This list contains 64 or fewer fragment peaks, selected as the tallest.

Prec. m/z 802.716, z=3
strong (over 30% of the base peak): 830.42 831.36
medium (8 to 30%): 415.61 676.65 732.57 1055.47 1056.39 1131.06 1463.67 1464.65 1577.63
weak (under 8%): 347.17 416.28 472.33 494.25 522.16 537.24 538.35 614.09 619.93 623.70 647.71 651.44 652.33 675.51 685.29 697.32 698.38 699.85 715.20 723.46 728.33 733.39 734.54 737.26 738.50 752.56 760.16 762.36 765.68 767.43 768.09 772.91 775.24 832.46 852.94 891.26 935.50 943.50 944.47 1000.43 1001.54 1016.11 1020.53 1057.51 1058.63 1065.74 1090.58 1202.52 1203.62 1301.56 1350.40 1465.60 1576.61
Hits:
* YLPYC(+57.02)TTGVFFGGIPEDENVK (99%)
Modifications: carbamidomethylation on C5; Formula: C111H160N24O34S; Matched intensity: 58%; Organism: Trypanosoma cruzi; Residues whose order the peaks leave open: Y1-L2, P3-Y4, T6-V9, P15-K21
Fragment assignments: 415.61 -> y7 2+, 537.24 -> b4, 675.51 -> b11 2+, 676.65 -> y12 2+, 697.32 -> b5, 732.57 -> b13 2+, 830.42 -> y7, 831.36 -> y7 M+1, 935.50 -> y17 2+, 943.50 -> y8, 1000.43 -> y9, 1001.54 -> y9 M+1, 1055.47 -> b9, 1056.39 -> y19-H2O 2+, 1065.74 -> y19 2+, 1202.52 -> b10, 1463.67 -> b13, 1464.65 -> b13 M+1

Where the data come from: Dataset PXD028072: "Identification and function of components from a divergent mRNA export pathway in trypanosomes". The origin of the sample is Trypanosoma cruzi Dm28c. Sample details: strain: Dm28c; treatment: pull-down bait TcSub2. Protein digestion was performed with trypsin. Measured on LTQ Orbitrap XL ETD. Fragment m/z values are accurate only to about 0.5.